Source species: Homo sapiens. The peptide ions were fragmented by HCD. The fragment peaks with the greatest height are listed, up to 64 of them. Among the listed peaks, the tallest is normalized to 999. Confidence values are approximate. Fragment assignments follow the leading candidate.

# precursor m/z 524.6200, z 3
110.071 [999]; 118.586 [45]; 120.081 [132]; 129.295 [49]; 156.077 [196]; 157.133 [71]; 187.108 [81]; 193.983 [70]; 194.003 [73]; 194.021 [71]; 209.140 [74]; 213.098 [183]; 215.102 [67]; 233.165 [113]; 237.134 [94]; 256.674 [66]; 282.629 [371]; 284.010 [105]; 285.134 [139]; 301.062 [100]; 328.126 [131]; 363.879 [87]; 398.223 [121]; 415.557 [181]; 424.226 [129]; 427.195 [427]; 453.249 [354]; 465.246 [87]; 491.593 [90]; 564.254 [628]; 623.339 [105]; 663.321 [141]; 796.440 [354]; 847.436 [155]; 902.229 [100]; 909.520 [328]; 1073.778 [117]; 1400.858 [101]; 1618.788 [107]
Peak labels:
* 110.071 = immonium H
* 120.081 = immonium F
* 156.077 = y(1)
* 187.108 = a(2)
* 209.140 = int. VH-CO
* 213.098 = y(2)
* 215.102 = b(2)
* 237.134 = int. VH
* 282.629 = y(5)^2
* 285.134 = int. HF
* 328.126 = y(3)
* 415.557 = y(11)^3
* 424.226 = y(8)^2
* 427.195 = y(4)
* 453.249 = y(12)^3
* 465.246 = b(4)
* 491.593 = y(13)^3
* 564.254 = y(5)
* 663.321 = y(6)
* 796.440 = b(7)
* 847.436 = y(8)
* 909.520 = b(8)
Sequences that fit:
1. VDLHFIALVHVDGH 90%
Modifications: none
Monoisotopic mass: 1570.8256 Da
Matched intensity: 78%
Order not shown by the fragments: F5-I6